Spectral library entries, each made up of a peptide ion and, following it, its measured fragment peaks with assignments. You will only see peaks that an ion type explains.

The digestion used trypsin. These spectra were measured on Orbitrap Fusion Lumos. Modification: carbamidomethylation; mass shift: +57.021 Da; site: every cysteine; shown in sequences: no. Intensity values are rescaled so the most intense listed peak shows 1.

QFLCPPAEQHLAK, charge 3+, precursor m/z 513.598
101.071 Th / 0.03 [a1]
102.054 Th / 0.01 [Imm-E]
110.071 Th / 0.05 [Imm-H]
120.080 Th / 0.07 [Imm-F]
129.102 Th / 0.07 [y1-H2O]
130.086 Th / 0.05 [y1-NH3]
133.043 Th / 0.20 [Imm-C(cam)]
141.101 Th / 0.01 [internal PA-CO]
147.113 Th / 0.08 [y1]
169.096 Th / 0.02 [internal PA]
200.138 Th / 0.02 [y2-H2O]
201.122 Th / 0.01 [y2-NH3]
218.149 Th / 0.09 [y2]
246.125 Th / 0.02 [internal LC-CO]
248.139 Th / 0.09 [a2]
251.148 Th / 0.03 [internal HL]
258.122 Th / 0.05 [b2-H2O]
266.122 Th / 0.05 [internal QH]
274.122 Th / 0.04 [internal LC]
276.133 Th / 0.04 [b2]
331.233 Th / 0.04 [y3]
354.194 Th / 0.01 [y6-H2O 2+]
371.206 Th / 0.06 [b3-H2O]
372.191 Th / 0.08 [b3-NH3]
379.210 Th / 0.01 [internal QHL]
389.218 Th / 0.07 [b3]
438.239 Th / 0.01 [y8-H2O 2+]
466.203 Th / 0.02 [internal AEQH]
468.291 Th / 0.04 [y4]
508.251 Th / 0.02 [internal EQHL]
521.254 Th / 0.01 [a4]
523.251 Th / 0.02 [internal PPAEQ]
531.235 Th / 0.30 [b4-H2O]
549.248 Th / 0.05 [b4]
563.254 Th / 0.05 [internal PAEQH]
595.767 Th / 0.02 [b10-H2O 2+]
596.357 Th / 0.05 [y5]
646.301 Th / 0.01 [b5]
660.308 Th / 0.14 [internal PPAEQH]
676.342 Th / 0.08 [internal PAEQHL]
707.385 Th / 0.04 [y6-H2O]
725.389 Th / 0.12 [y6]
778.427 Th / 0.01 [y7-H2O]
796.428 Th / 0.19 [y7]
875.477 Th / 0.03 [y8-H2O]
893.482 Th / 0.74 [y8]
925.424 Th / 0.02 [b8-H2O]
972.520 Th / 0.06 [y9-H2O]
990.535 Th / 1.00 [y9]
1053.477 Th / 0.05 [b9-H2O]
1132.545 Th / 0.06 [y10-H2O]
1150.567 Th / 0.05 [y10]
Match probability: 0.99

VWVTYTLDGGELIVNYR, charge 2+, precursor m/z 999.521
136.076 Th / 0.07 [Imm-Y]
158.092 Th / 0.01 [y1-NH3]
159.091 Th / 0.11 [Imm-W]
175.119 Th / 0.11 [y1]
183.111 Th / 0.02 [internal VT-H2O]
187.070 Th / 0.01 [internal GE]
201.123 Th / 0.08 [internal VT]
237.122 Th / 0.07 [internal TY-CO]
244.092 Th / 0.01 [internal GGE]
247.107 Th / 0.03 [internal TY-H2O]
250.117 Th / 0.01 [internal NY-CO]
258.160 Th / 0.40 [a2]
265.117 Th / 0.08 [internal TY]
278.113 Th / 0.02 [internal NY]
286.154 Th / 1.00 [b2]
321.156 Th / 0.03 [y2-NH3]
330.168 Th / 0.02 [internal TLD]
338.181 Th / 0.08 [y2]
346.174 Th / 0.09 [internal VTY-H2O]
348.155 Th / 0.08 [internal TYT-H2O]
359.119 Th / 0.03 [internal DGGE]
364.187 Th / 0.04 [internal VTY]
366.167 Th / 0.03 [internal TYT]
369.191 Th / 0.10 [internal WVT-H2O]
385.223 Th / 0.12 [b3]
387.202 Th / 0.10 [internal WVT]
435.197 Th / 0.06 [y3-NH3]
452.224 Th / 0.18 [y3]
468.260 Th / 0.09 [b4-H2O]
486.271 Th / 0.06 [b4]
493.228 Th / 0.02 [internal YTLD]
534.261 Th / 0.02 [y4-NH3]
550.261 Th / 0.03 [internal WVTY]
551.293 Th / 0.25 [y4]
631.320 Th / 0.02 [b5-H2O]
664.377 Th / 0.13 [y5]
777.461 Th / 0.19 [y6]
906.509 Th / 0.06 [y7]
963.521 Th / 0.16 [y8]
1003.521 Th / 0.02 [y9-NH3]
1020.546 Th / 0.97 [y9]
1117.563 Th / 0.02 [y10-H2O]
1118.552 Th / 0.04 [y10-NH3]
1135.571 Th / 0.69 [y10]
1248.656 Th / 0.45 [y11]
1331.704 Th / 0.03 [y12-H2O]
1349.703 Th / 0.68 [y12]
1495.736 Th / 0.02 [y13-NH3]
1512.761 Th / 0.33 [y13]
1595.807 Th / 0.02 [y14-H2O]
1613.812 Th / 0.41 [y14]
Match probability: 0.99

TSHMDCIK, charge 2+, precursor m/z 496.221
110.071 Th / 0.44 [Imm-H]
129.102 Th / 0.14 [y1-H2O]
130.086 Th / 0.13 [y1-NH3]
133.042 Th / 0.02 [Imm-C(cam)]
147.113 Th / 0.19 [y1]
161.092 Th / 0.10 [a2]
171.076 Th / 0.01 [b2-H2O]
189.087 Th / 0.05 [b2]
197.104 Th / 0.01 [internal SH-CO]
207.086 Th / 0.01 [internal SH-H2O]
225.097 Th / 0.07 [internal SH]
241.112 Th / 0.01 [internal HM-CO]
260.196 Th / 0.05 [y2]
269.106 Th / 0.04 [internal HM]
276.064 Th / 0.03 [internal DC]
308.134 Th / 0.07 [b3-H2O]
326.145 Th / 0.10 [b3]
384.132 Th / 0.03 [internal HMD]
407.104 Th / 0.10 [internal MDC]
420.226 Th / 0.11 [y3]
436.689 Th / 0.05 [y7-H2O 2+]
457.186 Th / 0.03 [b4]
487.214 Th / 0.02 [p-H2O 2+]
535.253 Th / 0.20 [y4]
544.161 Th / 0.09 [internal HMDC]
572.213 Th / 0.05 [b5]
666.293 Th / 0.43 [y5]
704.247 Th / 0.03 [a6]
714.229 Th / 0.01 [b6-H2O]
732.245 Th / 0.07 [b6]
803.352 Th / 1.00 [y6]
890.384 Th / 0.24 [y7]
Match probability: 0.99

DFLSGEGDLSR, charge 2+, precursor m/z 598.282
102.054 Th / 0.01 [Imm-E]
120.081 Th / 0.11 [Imm-F]
173.128 Th / 0.03 [internal LS-CO]
175.119 Th / 0.05 [y1]
183.113 Th / 0.01 [internal LS-H2O]
187.071 Th / 0.01 [internal GE]
201.123 Th / 0.07 [internal LS]
229.117 Th / 0.01 [internal DL]
233.164 Th / 0.05 [internal FL-CO]
235.107 Th / 0.67 [a2]
245.124 Th / 0.01 [y2-NH3]
261.158 Th / 0.02 [internal FL]
262.151 Th / 0.02 [y2]
263.102 Th / 0.41 [b2]
348.191 Th / 0.01 [a3]
358.167 Th / 0.02 [y7-H2O 2+]
375.234 Th / 0.14 [y3]
376.186 Th / 0.06 [b3]
463.219 Th / 0.01 [b4]
490.260 Th / 0.01 [y4]
547.283 Th / 0.18 [y5]
658.318 Th / 0.01 [y6-H2O]
676.325 Th / 0.08 [y6]
715.338 Th / 0.01 [y7-H2O]
716.320 Th / 0.01 [y7-NH3]
733.346 Th / 0.41 [y7]
802.372 Th / 0.04 [y8-H2O]
803.352 Th / 0.02 [y8-NH3]
820.378 Th / 1.00 [y8]
915.443 Th / 0.02 [y9-H2O]
933.464 Th / 0.33 [y9]
Match probability: 0.99